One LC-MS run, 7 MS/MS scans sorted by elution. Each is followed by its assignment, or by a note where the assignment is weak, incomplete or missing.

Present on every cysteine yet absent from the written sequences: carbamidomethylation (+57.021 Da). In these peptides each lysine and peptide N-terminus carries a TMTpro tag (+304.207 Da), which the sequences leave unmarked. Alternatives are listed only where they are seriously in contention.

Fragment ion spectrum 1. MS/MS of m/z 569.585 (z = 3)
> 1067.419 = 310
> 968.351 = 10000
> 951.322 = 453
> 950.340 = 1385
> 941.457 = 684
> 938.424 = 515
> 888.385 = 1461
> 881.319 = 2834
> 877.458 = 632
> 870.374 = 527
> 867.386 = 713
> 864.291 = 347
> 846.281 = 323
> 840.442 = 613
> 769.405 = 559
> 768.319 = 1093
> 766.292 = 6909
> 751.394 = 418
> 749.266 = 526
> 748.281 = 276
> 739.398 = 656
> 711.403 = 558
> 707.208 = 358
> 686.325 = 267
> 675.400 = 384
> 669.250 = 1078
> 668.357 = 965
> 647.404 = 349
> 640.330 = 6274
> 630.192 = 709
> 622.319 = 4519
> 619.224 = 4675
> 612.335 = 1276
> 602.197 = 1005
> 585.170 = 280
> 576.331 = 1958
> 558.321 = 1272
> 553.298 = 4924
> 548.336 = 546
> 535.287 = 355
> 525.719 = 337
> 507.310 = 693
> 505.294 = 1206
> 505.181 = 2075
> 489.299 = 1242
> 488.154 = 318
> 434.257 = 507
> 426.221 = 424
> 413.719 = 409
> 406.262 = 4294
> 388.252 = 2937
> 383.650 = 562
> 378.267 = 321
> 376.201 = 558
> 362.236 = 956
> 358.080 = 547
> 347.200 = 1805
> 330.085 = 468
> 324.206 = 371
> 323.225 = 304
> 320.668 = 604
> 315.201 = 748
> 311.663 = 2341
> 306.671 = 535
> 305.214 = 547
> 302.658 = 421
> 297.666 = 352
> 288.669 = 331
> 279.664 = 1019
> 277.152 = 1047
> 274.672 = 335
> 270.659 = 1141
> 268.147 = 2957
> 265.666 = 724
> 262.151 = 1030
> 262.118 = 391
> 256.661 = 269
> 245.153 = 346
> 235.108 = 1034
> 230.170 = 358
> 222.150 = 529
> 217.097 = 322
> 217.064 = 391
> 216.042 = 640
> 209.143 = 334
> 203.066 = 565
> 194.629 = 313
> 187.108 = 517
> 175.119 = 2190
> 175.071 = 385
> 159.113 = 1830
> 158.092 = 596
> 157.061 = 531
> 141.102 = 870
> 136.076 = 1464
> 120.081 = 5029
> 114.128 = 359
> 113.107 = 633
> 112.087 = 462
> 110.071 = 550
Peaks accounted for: {"175.119": "y(1) +R", "262.151": "y(2) +S", "505.181": "y(3) +Y[+79.9663]", "619.224": "y(4) +N", "766.292": "y(5) +F", "383.650": "y(5)^2", "881.319": "y(6) +D", "968.351": "y(7) +S", "1067.419": "y(8) +V", "406.262": "b(1) +T", "553.298": "b(2) +M[+15.9949]", "640.330": "b(3) +S", "739.398": "b(4) +V", "941.457": "b(6) +SD", "158.092": "y(1)-NH3", "488.154": "y(3)-NH3", "602.197": "y(4)-NH3", "748.281": "y(5)-H2O", "749.266": "y(5)-NH3", "864.291": "y(6)-NH3", "950.340": "y(7)-H2O", "951.322": "y(7)-NH3", "489.299": "b(2)-CH4SO", "535.287": "b(2)-H2O", "576.331": "b(3)-CH4SO", "622.319": "b(3)-H2O", "675.400": "b(4)-CH4SO", "877.458": "b(6)-CH4SO", "378.267": "a(1)", "612.335": "a(3)", "711.403": "a(4)", "159.113": "int(SV-CO)", "175.071": "int(SD-CO)", "187.108": "int(SV)", "203.066": "int(SD)", "262.118": "int(FN)", "330.085": "int(NY[+79.9663]-CO)", "358.080": "int(NY[+79.9663])", "112.087": "imm. R-NH3", "120.081": "imm. F", "136.076": "imm. Y", "216.042": "imm. Y(ph)", "305.214": "tag ion"}
Likeliest peptide: TM[+15.9949]SVSDFNY[+79.9663]SR 99%
Monoisotopic mass: 1705.7343 Da
Bonds covered: 10 of 10
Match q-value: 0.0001
Species: Homo sapiens
Observed mass: 1705.733 Da

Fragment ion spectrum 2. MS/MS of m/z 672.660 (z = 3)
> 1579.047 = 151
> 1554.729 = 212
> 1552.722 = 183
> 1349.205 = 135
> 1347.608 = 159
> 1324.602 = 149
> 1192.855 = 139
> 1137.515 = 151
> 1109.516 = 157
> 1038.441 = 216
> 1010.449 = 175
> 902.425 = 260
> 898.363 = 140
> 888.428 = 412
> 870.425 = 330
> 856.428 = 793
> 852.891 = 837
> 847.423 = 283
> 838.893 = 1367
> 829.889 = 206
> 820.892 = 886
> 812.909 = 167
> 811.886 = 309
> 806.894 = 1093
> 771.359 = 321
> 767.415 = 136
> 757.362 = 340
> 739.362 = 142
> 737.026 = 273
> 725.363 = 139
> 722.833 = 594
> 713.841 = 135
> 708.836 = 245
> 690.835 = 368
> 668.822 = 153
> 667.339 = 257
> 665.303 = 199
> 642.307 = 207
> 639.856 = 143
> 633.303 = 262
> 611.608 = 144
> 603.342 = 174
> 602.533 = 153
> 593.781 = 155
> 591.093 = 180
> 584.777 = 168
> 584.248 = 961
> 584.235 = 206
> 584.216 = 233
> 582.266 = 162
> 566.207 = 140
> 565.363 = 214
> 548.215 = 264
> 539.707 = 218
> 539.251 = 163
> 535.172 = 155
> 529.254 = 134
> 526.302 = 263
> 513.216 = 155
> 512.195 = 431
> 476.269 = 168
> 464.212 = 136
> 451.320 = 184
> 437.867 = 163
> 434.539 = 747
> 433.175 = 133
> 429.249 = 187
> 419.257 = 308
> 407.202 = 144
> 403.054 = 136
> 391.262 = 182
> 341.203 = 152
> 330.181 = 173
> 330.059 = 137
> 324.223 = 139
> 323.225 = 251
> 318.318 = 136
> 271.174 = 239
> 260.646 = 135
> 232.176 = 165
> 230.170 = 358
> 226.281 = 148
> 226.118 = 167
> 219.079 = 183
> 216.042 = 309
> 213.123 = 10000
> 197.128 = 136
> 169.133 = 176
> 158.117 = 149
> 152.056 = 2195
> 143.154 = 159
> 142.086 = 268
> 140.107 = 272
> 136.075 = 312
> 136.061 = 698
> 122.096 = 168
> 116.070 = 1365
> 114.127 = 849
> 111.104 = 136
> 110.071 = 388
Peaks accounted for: {"116.070": "y(1) +P", "213.123": "y(2) +P", "419.257": "b(1) +N", "667.339": "b(3) +M[+15.9949]T", "582.266": "b(6)^2 +PY[+79.9663]R", "1347.608": "b(8) +SP", "722.833": "b(9)^2 +P", "771.359": "b(10)^2 +P", "852.891": "b(11)^2 +Y", "902.425": "b(12)^2 +V", "603.342": "b(3)-CH4SO", "665.303": "b(8)-H2O^2", "391.262": "a(1)", "136.075": "imm. Y", "216.042": "imm. Y(ph)"}
Likeliest peptide: NM[+15.9949]TPY[+79.9663]RSPPPYVPP 98%
Monoisotopic mass: 2014.9548 Da
Bonds covered: 9 of 13
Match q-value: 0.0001
Species: Homo sapiens
Observed mass: 2014.958 Da

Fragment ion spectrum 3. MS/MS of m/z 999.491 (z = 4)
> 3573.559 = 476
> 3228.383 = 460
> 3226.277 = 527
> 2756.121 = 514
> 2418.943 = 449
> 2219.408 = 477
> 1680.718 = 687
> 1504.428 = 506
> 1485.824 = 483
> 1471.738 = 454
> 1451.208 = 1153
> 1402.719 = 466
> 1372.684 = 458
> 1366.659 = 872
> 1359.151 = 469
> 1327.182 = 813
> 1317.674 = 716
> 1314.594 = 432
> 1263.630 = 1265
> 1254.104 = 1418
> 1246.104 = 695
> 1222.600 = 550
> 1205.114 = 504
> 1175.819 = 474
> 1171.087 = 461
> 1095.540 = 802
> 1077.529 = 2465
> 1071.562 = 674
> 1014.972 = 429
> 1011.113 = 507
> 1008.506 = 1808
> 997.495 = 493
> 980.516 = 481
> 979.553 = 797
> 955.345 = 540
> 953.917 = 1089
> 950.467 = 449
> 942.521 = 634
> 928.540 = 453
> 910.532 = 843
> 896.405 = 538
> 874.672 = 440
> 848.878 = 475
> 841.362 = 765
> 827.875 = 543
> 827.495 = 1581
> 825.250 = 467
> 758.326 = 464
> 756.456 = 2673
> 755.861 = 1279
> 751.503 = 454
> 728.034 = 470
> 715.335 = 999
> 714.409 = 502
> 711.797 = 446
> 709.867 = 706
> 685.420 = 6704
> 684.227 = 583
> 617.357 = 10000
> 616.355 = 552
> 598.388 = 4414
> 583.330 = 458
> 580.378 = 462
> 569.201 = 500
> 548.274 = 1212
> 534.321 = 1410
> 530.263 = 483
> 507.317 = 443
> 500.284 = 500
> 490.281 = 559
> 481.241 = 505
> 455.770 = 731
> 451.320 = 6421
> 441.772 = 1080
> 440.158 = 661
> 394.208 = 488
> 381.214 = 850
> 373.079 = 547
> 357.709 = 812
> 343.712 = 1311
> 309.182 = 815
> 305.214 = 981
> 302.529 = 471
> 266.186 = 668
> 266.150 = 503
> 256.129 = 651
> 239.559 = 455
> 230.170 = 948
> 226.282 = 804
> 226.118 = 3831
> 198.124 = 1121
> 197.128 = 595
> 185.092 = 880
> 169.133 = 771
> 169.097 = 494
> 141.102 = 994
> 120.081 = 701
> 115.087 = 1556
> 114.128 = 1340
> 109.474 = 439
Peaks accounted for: {"451.320": "y(1) +K", "598.388": "y(2) +F", "685.420": "y(3) +S", "756.456": "y(4) +A", "827.495": "y(5) +A", "942.521": "y(6) +D", "1071.562": "y(7) +E", "1314.594": "y(8) +Y[+79.9663]", "755.861": "y(10)^2 +PV", "1254.104": "y(19)^2", "1366.659": "y(21)^2 +PQ", "534.321": "b(2) +TQ", "715.335": "b(3) +T[+79.9663]", "1008.506": "b(6) +PPV", "1095.540": "b(7) +S", "1263.630": "b(9) +PA", "580.378": "y(2)-H2O", "617.357": "b(3)-H3PO4", "714.409": "b(4)-H3PO4", "910.532": "b(6)-H3PO4", "1077.529": "b(7)-H2O", "980.516": "a(6)", "141.102": "int(PA-CO)", "169.097": "int(PA)", "169.133": "int(PV-CO)", "185.092": "int(SP)", "197.128": "int(PV)", "198.124": "int(PQ-CO)", "226.118": "int(PQ)", "256.129": "int(SPA)", "266.150": "int(PAP)", "373.079": "int(Y[+79.9663]E)", "381.214": "int(PPVS)", "394.208": "int(PAPQ)", "440.158": "int(PVY[+79.9663])", "569.201": "int(PVY[+79.9663]E)", "684.227": "int(PVY[+79.9663]ED)", "120.081": "imm. F", "305.214": "tag ion"}
Likeliest peptide: TQT[+79.9663]PPVSPAPQPTEERLPSSPVY[+79.9663]EDAASFK 95%
Monoisotopic mass: 3993.9299 Da
Bonds covered: 15 of 29
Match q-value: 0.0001
Species: Homo sapiens
Observed mass: 3993.935 Da

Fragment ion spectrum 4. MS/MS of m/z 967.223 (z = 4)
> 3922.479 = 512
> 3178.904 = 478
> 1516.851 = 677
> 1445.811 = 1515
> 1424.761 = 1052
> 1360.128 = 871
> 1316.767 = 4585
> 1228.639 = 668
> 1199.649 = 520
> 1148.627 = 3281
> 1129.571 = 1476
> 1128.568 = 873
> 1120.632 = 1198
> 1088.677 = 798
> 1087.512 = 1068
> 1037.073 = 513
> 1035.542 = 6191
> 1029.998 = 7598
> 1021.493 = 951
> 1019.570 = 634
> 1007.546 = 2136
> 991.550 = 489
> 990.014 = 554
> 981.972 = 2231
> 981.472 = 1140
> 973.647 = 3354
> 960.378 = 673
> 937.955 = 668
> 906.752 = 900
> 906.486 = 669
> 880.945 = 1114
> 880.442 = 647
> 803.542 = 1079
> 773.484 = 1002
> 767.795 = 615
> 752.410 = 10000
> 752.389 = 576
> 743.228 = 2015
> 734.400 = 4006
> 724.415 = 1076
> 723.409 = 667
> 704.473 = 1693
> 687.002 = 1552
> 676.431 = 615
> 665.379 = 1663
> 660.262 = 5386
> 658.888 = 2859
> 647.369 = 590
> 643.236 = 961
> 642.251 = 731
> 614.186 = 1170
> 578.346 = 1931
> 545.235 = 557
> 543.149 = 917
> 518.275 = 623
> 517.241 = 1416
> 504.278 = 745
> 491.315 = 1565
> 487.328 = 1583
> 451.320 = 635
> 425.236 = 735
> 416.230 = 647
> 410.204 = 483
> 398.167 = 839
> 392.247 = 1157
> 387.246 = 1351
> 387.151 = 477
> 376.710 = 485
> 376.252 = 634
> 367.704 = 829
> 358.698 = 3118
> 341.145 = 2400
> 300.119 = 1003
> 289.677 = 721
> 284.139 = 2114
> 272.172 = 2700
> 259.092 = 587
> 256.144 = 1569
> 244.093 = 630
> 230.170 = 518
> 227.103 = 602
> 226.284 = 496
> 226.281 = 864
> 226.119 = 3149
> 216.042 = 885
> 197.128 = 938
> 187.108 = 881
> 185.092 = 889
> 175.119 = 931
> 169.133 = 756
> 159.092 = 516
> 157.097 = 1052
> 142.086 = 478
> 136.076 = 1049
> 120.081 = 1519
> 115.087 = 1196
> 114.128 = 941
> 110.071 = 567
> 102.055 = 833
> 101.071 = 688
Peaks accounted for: {"175.119": "y(1) +R", "272.172": "y(2) +P", "704.473": "y(3) +K", "803.542": "y(4) +V", "973.647": "y(6) +AV", "487.328": "y(6)^2", "1088.677": "y(7) +D", "1316.767": "y(9) +PM", "658.888": "y(9)^2", "1445.811": "y(10) +E", "723.409": "y(10)^2", "1516.851": "y(11) +A", "880.442": "y(12)^2 +Y[+79.9663]", "937.955": "y(13)^2 +D", "981.472": "y(14)^2 +S", "1029.998": "y(15)^2 +P", "687.002": "y(15)^3", "1087.512": "y(16)^2 +D", "906.752": "y(21)^3", "392.247": "b(1) +S", "491.315": "b(2) +V", "578.346": "b(3) +S", "665.379": "b(4) +S", "752.410": "b(5) +S", "1035.542": "b(7) +PW", "1148.627": "b(8) +L", "1021.493": "y(15)-NH3^2", "647.369": "b(4)-H2O", "734.400": "b(5)-H2O", "724.415": "a(5)", "1007.546": "a(7)", "1120.632": "a(8)", "157.097": "int(SP-CO)", "185.092": "int(SP)", "187.108": "int(VS)", "226.119": "int(PQ)", "227.103": "int(EP)", "244.093": "int(QD)", "256.144": "int(PW-CO)", "284.139": "int(PW)", "300.119": "int(DPS)", "341.145": "int(PQD)", "398.167": "int(PQDG)", "543.149": "int(PSDY[+79.9663])", "545.235": "int(PQDGF)", "614.186": "int(PSDY[+79.9663]A)", "660.262": "int(PQDGFD)", "743.228": "int(PSDY[+79.9663]AE)", "101.071": "imm. Q", "102.055": "imm. E", "120.081": "imm. F", "136.076": "imm. Y", "159.092": "imm. W", "216.042": "imm. Y(ph)", "880.945": "y(12)^2 isotope", "981.972": "y(14)^2 isotope"}
Likeliest peptide: SVSSSPWLPQDGFDPSDY[+79.9663]AEPMDAVVKPR 99%
Monoisotopic mass: 3864.8567 Da
Bonds covered: 21 of 28
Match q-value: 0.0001
Species: Homo sapiens
Observed mass: 3864.863 Da

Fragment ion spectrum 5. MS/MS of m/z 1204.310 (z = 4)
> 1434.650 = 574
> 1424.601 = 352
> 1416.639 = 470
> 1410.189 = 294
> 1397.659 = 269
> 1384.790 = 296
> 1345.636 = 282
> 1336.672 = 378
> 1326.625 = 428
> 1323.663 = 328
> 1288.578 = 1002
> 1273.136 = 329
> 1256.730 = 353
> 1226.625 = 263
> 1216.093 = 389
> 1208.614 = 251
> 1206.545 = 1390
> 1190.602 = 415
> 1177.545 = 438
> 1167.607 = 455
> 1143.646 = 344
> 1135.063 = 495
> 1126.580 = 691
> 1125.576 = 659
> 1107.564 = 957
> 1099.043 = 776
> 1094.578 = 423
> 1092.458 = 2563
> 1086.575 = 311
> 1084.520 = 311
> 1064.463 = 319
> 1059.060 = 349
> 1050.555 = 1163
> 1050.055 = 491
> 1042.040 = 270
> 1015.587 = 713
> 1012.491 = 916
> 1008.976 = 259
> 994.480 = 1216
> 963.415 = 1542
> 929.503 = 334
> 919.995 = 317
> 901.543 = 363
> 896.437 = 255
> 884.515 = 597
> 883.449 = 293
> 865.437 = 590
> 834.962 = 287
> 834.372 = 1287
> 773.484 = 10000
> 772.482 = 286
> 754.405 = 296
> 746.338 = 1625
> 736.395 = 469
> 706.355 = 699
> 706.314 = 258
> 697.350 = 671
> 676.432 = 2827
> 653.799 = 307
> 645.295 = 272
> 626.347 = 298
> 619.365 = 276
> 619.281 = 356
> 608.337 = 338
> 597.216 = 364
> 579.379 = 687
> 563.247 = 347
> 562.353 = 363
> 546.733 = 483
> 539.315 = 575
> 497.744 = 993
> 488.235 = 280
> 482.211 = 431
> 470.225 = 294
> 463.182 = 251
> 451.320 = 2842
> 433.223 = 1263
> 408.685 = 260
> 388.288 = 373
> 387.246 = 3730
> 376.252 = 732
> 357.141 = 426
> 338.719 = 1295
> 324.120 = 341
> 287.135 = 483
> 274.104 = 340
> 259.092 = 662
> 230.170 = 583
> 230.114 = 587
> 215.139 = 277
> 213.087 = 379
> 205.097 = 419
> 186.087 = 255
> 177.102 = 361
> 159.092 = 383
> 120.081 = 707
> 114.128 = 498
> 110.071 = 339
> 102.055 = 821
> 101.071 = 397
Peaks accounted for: {"451.320": "y(1) +K", "579.379": "y(2) +Q", "676.432": "y(3) +P", "338.719": "y(3)^2", "773.484": "y(4) +P", "387.246": "y(4)^2", "901.543": "y(5) +Q", "1015.587": "y(6) +N", "1143.646": "y(7) +Q", "1256.730": "y(8) +L", "1384.790": "y(9) +Q", "834.962": "y(11)^2 +HF", "1059.060": "y(15)^2", "1094.578": "y(16)^2 +A", "1216.093": "y(17)^2 +Y[+79.9663]", "376.252": "b(1) +A", "539.315": "b(2) +Y", "706.314": "b(3) +S[+79.9663]", "834.372": "b(4) +Q", "963.415": "b(5) +E", "1092.458": "b(6) +E", "1434.650": "b(9) +ITQ", "562.353": "y(2)-NH3", "884.515": "y(5)-NH3", "919.995": "y(13)-H2O^2", "1050.055": "y(15)-H2O^2", "1050.555": "y(15)-NH3^2", "608.337": "b(3)-H3PO4", "736.395": "b(4)-H3PO4", "865.437": "b(5)-H3PO4", "994.480": "b(6)-H3PO4", "1107.564": "b(7)-H3PO4", "1208.614": "b(8)-H3PO4", "1288.578": "b(8)-H2O", "1336.672": "b(9)-H3PO4", "1416.639": "b(9)-H2O", "1064.463": "a(6)", "177.102": "int(GF-CO)", "186.087": "int(QG)", "205.097": "int(GF)", "215.139": "int(IT)", "230.114": "int(TQ)", "259.092": "int(EE)", "274.104": "int(TGD)", "287.135": "int(TQG)", "463.182": "int(GFEE)", "101.071": "imm. Q", "102.055": "imm. E", "110.071": "imm. H", "120.081": "imm. F"}
Likeliest peptide: AYS[+79.9663]QEEITQGFEETGDTLY[+79.9663]APYSTHFQLQNQPPQK 45% / AYS[+79.9663]QEEITQGFEETGDTLYAPYST[+79.9663]HFQLQNQPPQK 20% / AYS[+79.9663]QEEITQGFEETGDTLYAPYS[+79.9663]THFQLQNQPPQK 20% / AYS[+79.9663]QEEITQGFEETGDTLYAPY[+79.9663]STHFQLQNQPPQK 15%
Too few site-determining ions to place the modification firmly.
Species: Homo sapiens
Observed mass: 4813.211 Da

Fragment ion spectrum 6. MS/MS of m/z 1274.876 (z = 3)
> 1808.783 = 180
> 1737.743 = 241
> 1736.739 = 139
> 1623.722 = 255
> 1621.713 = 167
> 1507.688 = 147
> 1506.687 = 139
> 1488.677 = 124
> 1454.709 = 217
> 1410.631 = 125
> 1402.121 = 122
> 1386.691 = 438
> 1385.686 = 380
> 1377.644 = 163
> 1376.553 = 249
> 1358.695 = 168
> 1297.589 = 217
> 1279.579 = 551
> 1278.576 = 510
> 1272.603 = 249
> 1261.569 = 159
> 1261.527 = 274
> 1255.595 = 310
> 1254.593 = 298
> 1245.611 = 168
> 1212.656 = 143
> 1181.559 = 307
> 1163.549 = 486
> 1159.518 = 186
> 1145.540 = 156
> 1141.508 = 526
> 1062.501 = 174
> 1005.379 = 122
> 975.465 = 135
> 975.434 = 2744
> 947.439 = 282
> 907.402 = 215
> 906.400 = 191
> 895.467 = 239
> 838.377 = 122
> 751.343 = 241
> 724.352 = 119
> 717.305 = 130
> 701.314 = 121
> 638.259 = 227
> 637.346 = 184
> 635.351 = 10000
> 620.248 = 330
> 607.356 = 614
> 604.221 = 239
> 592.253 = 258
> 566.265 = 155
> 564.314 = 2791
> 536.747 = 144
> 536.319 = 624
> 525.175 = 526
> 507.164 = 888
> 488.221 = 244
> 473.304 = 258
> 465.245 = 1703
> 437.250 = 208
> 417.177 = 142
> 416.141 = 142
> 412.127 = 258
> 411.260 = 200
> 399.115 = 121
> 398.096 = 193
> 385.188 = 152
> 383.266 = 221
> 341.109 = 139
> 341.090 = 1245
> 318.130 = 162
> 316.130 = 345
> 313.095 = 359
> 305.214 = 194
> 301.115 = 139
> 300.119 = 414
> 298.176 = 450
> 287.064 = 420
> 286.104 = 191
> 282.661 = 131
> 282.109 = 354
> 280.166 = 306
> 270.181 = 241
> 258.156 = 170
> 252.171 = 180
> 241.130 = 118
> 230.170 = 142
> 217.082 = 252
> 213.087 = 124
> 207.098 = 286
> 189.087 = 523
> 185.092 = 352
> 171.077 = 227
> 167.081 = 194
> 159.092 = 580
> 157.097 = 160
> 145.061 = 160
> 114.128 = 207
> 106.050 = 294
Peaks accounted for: {"106.050": "y(1) +S", "287.064": "y(2) +T[+79.9663]", "1261.527": "y(10)", "1376.553": "y(11) +D", "465.245": "b(1) +C", "564.314": "b(2) +V", "635.351": "b(3) +A", "975.434": "b(5) +PY[+79.9663]", "1159.518": "b(7) +PS", "1272.603": "b(8) +L", "1385.686": "b(9) +L", "189.087": "y(2)-H3PO4", "318.130": "y(3)-H3PO4", "398.096": "y(3)-H2O", "906.400": "y(8)-H3PO4", "1062.501": "y(9)-H3PO4", "1163.549": "y(10)-H3PO4", "1278.576": "y(11)-H3PO4", "1377.644": "y(12)-H3PO4", "1506.687": "y(13)-H3PO4", "1621.713": "y(14)-H3PO4", "1736.739": "y(15)-H3PO4", "1141.508": "b(7)-H2O", "1254.593": "b(8)-H2O", "1454.709": "b(10)-H2O", "437.250": "a(1)", "536.319": "a(2)", "607.356": "a(3)", "947.439": "a(5)", "157.097": "int(PS-CO)", "167.081": "int(PS-H2O)", "185.092": "int(PS)", "217.082": "int(SE)", "258.156": "int(TR)", "280.166": "int(PSL-H2O)", "298.176": "int(PSL)", "301.115": "int(DNA)", "313.095": "int(PY[+79.9663]-CO)", "316.130": "int(WE)", "341.090": "int(PY[+79.9663])", "411.260": "int(PSLL)", "412.127": "int(APY[+79.9663])", "416.141": "int(DNAD)", "525.175": "int(PY[+79.9663]PS)", "638.259": "int(PY[+79.9663]PSL)", "751.343": "int(PY[+79.9663]PSLL)", "159.092": "imm. W", "305.214": "tag ion", "907.402": "y(8)-H3PO4 isotope", "1255.595": "b(8)-H2O isotope", "1279.579": "y(11)-H3PO4 isotope", "1386.691": "b(9) isotope", "1507.688": "y(13)-H3PO4 isotope", "1737.743": "y(15)-H3PO4 isotope"}
Likeliest peptide: CVAPY[+79.9663]PSLLSSEDNADDEVDTRPASFWET[+79.9663]S 35% / CVAPY[+79.9663]PSLLSSEDNADDEVDTRPASFWETS[+79.9663] 30% / CVAPY[+79.9663]PSLLSSEDNADDEVDTRPAS[+79.9663]FWETS 30%
Too few site-determining ions to place the modification firmly.
Species: Homo sapiens
Observed mass: 3821.606 Da

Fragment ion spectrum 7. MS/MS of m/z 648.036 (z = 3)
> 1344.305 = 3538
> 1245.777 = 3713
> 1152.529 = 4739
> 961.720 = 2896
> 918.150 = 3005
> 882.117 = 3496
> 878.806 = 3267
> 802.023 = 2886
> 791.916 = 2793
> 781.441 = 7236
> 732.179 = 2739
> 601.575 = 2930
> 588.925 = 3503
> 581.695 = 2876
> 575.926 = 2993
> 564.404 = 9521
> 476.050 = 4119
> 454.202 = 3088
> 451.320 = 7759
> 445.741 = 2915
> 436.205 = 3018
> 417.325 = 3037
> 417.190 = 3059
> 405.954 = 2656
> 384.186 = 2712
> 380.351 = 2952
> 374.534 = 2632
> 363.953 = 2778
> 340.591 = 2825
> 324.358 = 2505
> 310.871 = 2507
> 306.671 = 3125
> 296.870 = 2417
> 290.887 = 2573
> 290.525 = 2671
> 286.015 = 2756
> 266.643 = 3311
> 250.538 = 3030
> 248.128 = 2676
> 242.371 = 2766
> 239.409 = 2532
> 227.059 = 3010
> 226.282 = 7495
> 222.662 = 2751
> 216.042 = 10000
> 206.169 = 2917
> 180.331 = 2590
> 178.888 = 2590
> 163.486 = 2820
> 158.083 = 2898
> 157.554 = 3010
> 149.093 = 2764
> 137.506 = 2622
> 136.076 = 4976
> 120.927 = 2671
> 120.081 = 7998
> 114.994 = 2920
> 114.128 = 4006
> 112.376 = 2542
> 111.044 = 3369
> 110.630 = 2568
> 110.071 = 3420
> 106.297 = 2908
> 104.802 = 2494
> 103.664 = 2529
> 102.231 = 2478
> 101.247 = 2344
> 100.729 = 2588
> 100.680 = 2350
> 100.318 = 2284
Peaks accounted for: {"451.320": "y(1) +K", "564.404": "y(2) +L", "781.441": "b(4)", "1152.529": "b(6) +Y[+79.9663]Q", "120.081": "imm. F", "136.076": "imm. Y", "216.042": "imm. Y(ph)"}
Likeliest peptide: FDTIY[+79.9663]QILLK 45% / none of these 55%
Observed mass: 1941.086 Da

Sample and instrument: Biological source: Homo sapiens. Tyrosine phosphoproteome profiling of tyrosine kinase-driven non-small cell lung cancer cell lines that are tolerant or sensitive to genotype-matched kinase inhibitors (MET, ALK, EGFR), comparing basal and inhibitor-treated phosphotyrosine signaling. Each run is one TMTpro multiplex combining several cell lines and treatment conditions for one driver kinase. Sample conditions: material: cultured cancer cells; medium: RPMI-1640 with 10% FBS; extract: phosphotyrosine peptide immunoprecipitation then Fe-NTA enrichment. The peptides come from proteins digested with trypsin. Run on Orbitrap Exploris 480, fragmented with HCD.